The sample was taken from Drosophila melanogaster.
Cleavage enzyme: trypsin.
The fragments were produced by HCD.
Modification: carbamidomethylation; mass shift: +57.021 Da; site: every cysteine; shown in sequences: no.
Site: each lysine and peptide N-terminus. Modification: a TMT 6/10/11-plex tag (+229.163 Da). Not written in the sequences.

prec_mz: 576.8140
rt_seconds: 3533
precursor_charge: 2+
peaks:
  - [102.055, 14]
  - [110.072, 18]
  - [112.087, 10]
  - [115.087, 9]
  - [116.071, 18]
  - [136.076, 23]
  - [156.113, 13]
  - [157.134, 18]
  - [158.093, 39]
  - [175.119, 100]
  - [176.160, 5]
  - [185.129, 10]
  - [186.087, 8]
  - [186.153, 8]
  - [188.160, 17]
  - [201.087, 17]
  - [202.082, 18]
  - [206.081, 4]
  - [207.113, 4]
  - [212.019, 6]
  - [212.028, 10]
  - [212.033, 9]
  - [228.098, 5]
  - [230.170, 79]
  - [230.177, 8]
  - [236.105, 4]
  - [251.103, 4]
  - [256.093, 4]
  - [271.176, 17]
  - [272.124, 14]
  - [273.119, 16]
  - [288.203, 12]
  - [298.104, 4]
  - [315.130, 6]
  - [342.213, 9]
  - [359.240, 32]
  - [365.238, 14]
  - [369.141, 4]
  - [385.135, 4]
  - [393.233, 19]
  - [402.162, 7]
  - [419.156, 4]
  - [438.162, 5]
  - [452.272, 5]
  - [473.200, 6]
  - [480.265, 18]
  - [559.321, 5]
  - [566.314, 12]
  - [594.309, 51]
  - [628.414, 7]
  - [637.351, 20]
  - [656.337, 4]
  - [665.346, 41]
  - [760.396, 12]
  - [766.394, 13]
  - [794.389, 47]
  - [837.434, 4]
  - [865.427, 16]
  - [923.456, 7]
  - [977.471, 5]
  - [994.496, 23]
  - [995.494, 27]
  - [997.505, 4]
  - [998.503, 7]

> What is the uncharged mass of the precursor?
Mass (neutral) 1151.613 Da, computed as (m/z − 1.00728) × 2.

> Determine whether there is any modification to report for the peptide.
No reportable modification.

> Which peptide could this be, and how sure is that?
1) YSNAEALR (confident)

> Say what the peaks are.
- 175.119: y1
- 288.203: y2
- 359.240: y3
- 559.321: y5
- 760.396: y7
- 393.233: b1
- 480.265: b2
- 594.309: b3
- 665.346: b4
- 794.389: b5
- 865.427: b6
- 158.093: y1-NH3
- 271.176: y2-NH3
- 342.213: y3-NH3
- 656.337: y6-NH3
- 365.238: a1
- 452.272: a2
- 566.314: a3
- 637.351: a4
- 766.394: a5
- 837.434: a6
- 157.134: int AL-CO
- 185.129: int AL
- 186.087: int NA
- 201.087: int AE
- 202.082: int SN
- 272.124: int AEA
- 273.119: int SNA
- 315.130: int NAE
- 402.162: int SNAE
- 102.055: immonium E
- 112.087: immonium R-NH3
- 136.076: immonium Y
- 230.170: tag ion